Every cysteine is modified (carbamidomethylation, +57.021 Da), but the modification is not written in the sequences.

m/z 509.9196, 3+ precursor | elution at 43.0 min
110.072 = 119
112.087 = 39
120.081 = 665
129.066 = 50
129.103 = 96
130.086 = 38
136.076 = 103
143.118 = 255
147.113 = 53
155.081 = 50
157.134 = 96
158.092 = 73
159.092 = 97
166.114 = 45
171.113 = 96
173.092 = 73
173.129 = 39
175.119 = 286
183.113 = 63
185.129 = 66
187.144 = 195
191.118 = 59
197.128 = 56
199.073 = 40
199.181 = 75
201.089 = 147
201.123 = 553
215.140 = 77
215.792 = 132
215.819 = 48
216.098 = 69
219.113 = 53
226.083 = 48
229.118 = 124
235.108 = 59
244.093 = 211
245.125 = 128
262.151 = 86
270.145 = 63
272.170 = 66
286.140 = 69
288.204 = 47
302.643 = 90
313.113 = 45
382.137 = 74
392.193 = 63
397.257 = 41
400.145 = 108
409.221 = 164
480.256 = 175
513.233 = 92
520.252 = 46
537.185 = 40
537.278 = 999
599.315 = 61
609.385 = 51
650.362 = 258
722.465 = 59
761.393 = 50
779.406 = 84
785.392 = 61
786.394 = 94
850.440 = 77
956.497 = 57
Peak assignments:
m/z 175.119: y1 +R
m/z 262.151: y2 +S
m/z 409.221: y3 +F
m/z 480.256: y4 +A
m/z 537.278: y5 +G
m/z 650.362: y6 +L
m/z 779.406: y7 +E
m/z 850.440: y8 +A
m/z 599.315: y11²⁺ +SIF
m/z 244.093: b2 +NE
m/z 158.092: y1-NH3
m/z 245.125: y2-NH3
m/z 392.193: y3-NH3
m/z 520.252: y5-NH3
m/z 761.393: y7-H2O
m/z 226.083: b2-H2O
m/z 313.113: b3-H2O
m/z 400.145: b4-H2O
m/z 513.233: b5-H2O
m/z 216.098: a2
m/z 129.066: internal GA
m/z 143.118: internal LG-CO
m/z 171.113: internal LG
m/z 173.092: internal AE-CO
m/z 173.129: internal SI-CO
m/z 183.113: internal SI-H2O
m/z 191.118: internal FA-CO
m/z 201.089: internal AE
m/z 201.123: internal SI
m/z 219.113: internal FA
m/z 235.108: internal FS
m/z 112.087: immonium R-NH3
m/z 120.081: immonium F
Likeliest peptide: NESSIFAELGAFSR
Reliability: confident, 99%
PTMs: none | Calculated monoisotopic mass: 1526.7365 Da | Error: +0.3 ppm | Matched intensity: 69% | Cleavages seen: 10 of 13 | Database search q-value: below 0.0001 | Protein: Sorting and assembly machinery component 50 (EmuJ_000320200, A0A068Y267) | Neutral mass: 1526.737 Da

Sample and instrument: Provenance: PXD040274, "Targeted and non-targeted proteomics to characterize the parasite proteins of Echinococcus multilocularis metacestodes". Derived from Echinococcus multilocularis. Sample details: material: metacestode vesicle tissue; method: nanoLC C18, Q Exactive, data-dependent label-free. The digestion used trypsin. Fragmentation = HCD.